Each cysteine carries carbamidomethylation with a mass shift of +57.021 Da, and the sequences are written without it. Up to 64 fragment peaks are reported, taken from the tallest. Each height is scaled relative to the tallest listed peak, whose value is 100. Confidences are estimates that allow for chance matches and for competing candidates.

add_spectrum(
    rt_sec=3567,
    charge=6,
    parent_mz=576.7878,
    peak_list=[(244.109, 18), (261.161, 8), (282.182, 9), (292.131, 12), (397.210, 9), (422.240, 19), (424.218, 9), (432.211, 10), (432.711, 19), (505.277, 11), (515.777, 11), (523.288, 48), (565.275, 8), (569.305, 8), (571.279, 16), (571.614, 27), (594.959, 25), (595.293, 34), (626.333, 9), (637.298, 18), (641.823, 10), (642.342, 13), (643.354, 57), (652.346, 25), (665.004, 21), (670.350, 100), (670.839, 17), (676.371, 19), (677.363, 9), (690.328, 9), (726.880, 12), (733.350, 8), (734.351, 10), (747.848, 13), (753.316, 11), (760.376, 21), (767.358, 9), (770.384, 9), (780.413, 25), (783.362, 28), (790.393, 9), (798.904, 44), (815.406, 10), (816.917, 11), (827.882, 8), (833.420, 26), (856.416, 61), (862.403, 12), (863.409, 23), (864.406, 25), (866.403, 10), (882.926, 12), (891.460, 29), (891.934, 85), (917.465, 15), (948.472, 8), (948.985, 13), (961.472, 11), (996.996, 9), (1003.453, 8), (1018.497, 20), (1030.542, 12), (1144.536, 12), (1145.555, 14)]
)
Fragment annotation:
643.354	y6
780.413	y7 +H
917.465	y8 +H
1030.542	y9 +I
515.777	y9++
641.823	y11++ +HD
726.880	y13++ +LG
770.384	y14++ +S
798.904	y15++ +G
856.416	y16++ +N(+0.98)
571.279	y16+++
891.934	y17++ +A
594.959	y17+++
948.472	y18++ +I
996.996	y19++ +P
665.004	y19+++
424.218	b5
523.288	b6 +V
670.350	b7 +F
833.420	b8 +Y
961.472	b9 +Q
1018.497	b10 +G
626.333	y6-NH3
790.393	y15-NH3++
882.926	y17-H2O++
505.277	b6-H2O
652.346	b7-H2O
815.406	b8-H2O
244.109	int. GW
282.182	int. PIA
292.131	int. YQ
397.210	int. PIAN(+0.98)
422.240	int. PPAGV
569.305	int. PPAGVF
571.614	y16+++ 13C
595.293	y17+++ 13C
Leading candidate: TPPAGVFYQGWSATPIAN(+0.98)GSLGHDIHHPRGDAK (prob. 99%)
Elemental formula: C155H227N45O46
Error: +0.7 ppm
Matched intensity: 68%
Cleavages seen: 18 of 32
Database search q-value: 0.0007
Precursor neutral mass: 3454.683 Da

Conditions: The enzyme used for digestion was trypsin. The spectra come from Q Exactive HF-X, and fragmentation was by HCD.